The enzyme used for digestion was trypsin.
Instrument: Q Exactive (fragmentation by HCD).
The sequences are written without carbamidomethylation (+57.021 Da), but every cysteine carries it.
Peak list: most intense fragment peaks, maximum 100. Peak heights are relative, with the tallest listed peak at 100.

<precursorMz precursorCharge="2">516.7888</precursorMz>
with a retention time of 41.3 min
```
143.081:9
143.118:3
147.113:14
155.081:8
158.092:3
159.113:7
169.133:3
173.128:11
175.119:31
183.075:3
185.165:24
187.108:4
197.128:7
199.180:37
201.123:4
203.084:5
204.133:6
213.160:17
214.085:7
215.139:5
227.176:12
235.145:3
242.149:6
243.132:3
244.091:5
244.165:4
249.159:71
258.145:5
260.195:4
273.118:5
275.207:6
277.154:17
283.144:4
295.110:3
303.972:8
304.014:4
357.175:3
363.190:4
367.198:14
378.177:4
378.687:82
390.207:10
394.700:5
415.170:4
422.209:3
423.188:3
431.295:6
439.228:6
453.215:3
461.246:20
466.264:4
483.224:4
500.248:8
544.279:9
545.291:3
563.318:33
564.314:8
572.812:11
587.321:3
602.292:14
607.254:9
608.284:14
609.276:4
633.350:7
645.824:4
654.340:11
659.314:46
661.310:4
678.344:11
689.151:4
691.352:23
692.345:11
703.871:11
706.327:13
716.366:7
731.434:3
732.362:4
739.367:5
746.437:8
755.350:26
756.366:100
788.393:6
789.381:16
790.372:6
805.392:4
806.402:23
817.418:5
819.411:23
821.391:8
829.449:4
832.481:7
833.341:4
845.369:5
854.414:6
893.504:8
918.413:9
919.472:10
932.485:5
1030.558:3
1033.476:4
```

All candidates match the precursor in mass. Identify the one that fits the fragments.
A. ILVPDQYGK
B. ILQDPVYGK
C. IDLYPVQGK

B. Matched b and y ions per candidate: 7 for A, 10 for B and 4 for C.

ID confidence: very high
Annotated peaks:
a2: 199.18
y5: 563.32
y7: 806.40
y7-NH3: 789.38
y1: 147.11
y3: 367.20
b2: 227.18
y6: 678.34
y8: 919.47
y2: 204.13
y7-H2O: 788.39
y7-H2O^2+: 394.70
b7: 829.45
y6-NH3: 661.31
y4: 466.26
y2-NH3: 187.11
Probably mixed in: IYFM(ox)AGASR (2+), giving y1 175.12, b2 277.15, y4 390.21, y5 461.25, y6 608.28, y7 755.35, y8 918.41